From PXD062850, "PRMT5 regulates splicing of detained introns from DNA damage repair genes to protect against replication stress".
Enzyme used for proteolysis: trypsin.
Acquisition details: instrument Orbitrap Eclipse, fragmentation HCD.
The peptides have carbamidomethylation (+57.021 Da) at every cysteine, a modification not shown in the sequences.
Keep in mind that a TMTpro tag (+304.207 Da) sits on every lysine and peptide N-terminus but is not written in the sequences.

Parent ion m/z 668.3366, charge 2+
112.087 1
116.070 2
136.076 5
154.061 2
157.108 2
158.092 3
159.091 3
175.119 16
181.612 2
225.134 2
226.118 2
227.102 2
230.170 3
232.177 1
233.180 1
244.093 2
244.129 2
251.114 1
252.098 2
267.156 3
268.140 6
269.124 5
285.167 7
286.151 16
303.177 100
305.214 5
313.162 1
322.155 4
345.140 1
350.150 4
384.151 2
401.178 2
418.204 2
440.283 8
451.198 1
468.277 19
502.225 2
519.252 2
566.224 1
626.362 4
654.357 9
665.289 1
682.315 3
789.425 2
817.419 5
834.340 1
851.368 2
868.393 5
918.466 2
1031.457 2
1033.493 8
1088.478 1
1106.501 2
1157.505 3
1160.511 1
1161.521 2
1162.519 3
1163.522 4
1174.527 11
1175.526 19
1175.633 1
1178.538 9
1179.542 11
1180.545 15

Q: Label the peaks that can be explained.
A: y1 +R 175.119, y2 +Q 303.177, y3 +D 418.204, y4 +T 519.252, y5 +Y 682.315, y6 +W 868.393, b1 +Y 468.277, b2 +W 654.357, b3 +Y 817.419, b4 +T 918.466, b5 +D 1033.493, y1-H2O 157.108, y1-NH3 158.092, y2-H2O 285.167, y2-NH3 286.151, y3-NH3 401.178, y4-NH3 502.225, y5-NH3 665.289, y6-NH3 851.368, a1 440.283, a2 626.362, a3 789.425, internal-DQ 244.093, internal-WY-CO 322.155, internal-TDQ 345.140, internal-WY 350.150, internal-WYT 451.198, internal-WYTD 566.224, imm R-NH3 112.087, imm Y 136.076, imm W 159.091, whole tag 305.214

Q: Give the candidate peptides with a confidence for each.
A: YWYTDQR
Probability correct: 99%

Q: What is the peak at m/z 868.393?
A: You are looking at y6 at m/z 868.393, which corresponds to the last 6 residues (WYTDQR), charge 1+.

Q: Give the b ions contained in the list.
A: b1, b2, b3, b4 and b5.

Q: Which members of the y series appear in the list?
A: y1, y2, y3, y4, y5 and y6.